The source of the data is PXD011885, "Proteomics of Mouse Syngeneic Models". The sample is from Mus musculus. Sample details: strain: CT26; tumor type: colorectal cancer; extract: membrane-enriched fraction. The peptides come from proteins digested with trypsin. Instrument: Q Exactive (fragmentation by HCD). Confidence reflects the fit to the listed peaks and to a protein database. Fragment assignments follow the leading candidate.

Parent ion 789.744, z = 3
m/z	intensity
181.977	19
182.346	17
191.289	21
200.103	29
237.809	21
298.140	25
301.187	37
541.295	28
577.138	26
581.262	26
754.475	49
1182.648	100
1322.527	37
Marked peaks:
* 301.187 = y(3)
* 754.475 = y(7)
* 1182.648 = y(11)
* 200.103 = b(2)
* 541.295 = b(5)
* 298.140 = internal EPA
Possible sequences: {"AQVEIITDGEEPAEMIQVLGPK": "tentative"}